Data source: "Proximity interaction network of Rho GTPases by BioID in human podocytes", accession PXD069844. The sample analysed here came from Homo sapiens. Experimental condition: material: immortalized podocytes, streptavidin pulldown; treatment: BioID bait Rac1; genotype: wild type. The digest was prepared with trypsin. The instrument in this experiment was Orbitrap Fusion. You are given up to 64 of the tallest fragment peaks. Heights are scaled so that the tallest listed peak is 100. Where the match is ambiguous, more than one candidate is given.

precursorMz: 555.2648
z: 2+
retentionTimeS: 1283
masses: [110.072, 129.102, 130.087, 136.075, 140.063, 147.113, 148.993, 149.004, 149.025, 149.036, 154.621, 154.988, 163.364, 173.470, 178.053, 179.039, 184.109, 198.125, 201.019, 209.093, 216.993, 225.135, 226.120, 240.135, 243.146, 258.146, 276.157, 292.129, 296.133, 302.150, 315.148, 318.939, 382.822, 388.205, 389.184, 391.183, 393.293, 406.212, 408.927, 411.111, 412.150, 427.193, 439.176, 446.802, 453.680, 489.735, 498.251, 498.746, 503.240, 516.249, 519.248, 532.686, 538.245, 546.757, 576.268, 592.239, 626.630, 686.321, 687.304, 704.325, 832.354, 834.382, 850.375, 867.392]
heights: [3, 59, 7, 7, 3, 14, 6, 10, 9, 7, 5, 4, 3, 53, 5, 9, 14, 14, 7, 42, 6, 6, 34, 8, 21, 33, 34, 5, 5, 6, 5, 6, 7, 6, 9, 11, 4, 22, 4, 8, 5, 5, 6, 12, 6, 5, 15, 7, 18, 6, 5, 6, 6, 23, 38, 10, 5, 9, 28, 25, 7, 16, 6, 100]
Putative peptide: NKYQGQDEK - very strong, 99%
Modifications: none
Bonds covered: 8 of 8
Protein: Torsin-1A-interacting protein 1 (TOR1AIP1, Q5JTV8)
Protein's organism: Homo sapiens
Observed mass: 1108.515 Da
Assignments: 147.113 [y1], 276.157 [y2], 391.183 [y3], 519.248 [y4], 576.268 [y5], 704.325 [y6], 867.392 [y7], 498.251 [y8++], 243.146 [b2], 406.212 [b3], 834.382 [b7], 129.102 [y1-H2O], 130.087 [y1-NH3], 258.146 [y2-H2O], 686.321 [y6-H2O], 687.304 [y6-NH3], 850.375 [y7-NH3], 489.735 [y8-NH3++], 225.135 [b2-H2O], 226.120 [b2-NH3], 388.205 [b3-H2O], 389.184 [b3-NH3], 546.757 [precursor-NH3++], 292.129 [int(YQ)], 136.075 [immonium Y]